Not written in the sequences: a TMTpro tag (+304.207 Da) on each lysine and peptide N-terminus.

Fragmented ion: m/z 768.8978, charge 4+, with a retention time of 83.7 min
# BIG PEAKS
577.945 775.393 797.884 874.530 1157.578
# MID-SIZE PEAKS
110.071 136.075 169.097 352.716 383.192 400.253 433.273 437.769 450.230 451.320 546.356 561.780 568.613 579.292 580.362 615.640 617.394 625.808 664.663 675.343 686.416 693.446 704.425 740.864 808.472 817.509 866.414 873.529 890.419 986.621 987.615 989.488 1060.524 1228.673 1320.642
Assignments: [(451.32, "y1 +K"), (580.36, "y2 +E"), (693.45, "y3 +L"), (808.47, "y4 +D"), (1228.67, "y8"), (561.78, "b7++"), (625.81, "b8++ +Q"), (675.34, "b9++ +V"), (740.86, "b10++ +M"), (797.88, "b11++ +N"), (866.41, "b12++ +H"), (577.95, "b12+++"), (615.64, "b13+++ +L"), (664.66, "b14+++ +F"), (110.07, "imm. H")]
Candidate peptides: {"SNRVDMDQVMNHLFATTDLEK": "99%"}
Calculated mass: 3071.5665 Da; Precursor mass error: -1.4 ppm; Explained intensity: 32%; Bond coverage: 12 of 20; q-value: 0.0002; Precursor neutral mass: 3071.562 Da; Order not shown by the fragments: S1-D7, A15-T17
Looks chimeric with: QIASLGIYPAVDPLDSTSR (3+, m/z 769.76): y4 450.23, b2 546.36, b3 617.39, b4 704.43, y7 775.39, b5 817.51, b6 874.53, y8 890.42, b7 987.62, y9 989.49, y10 1060.52, y11 1157.58, y12 1320.64

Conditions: The sample was digested using trypsin. MS instrument: Orbitrap Fusion Lumos.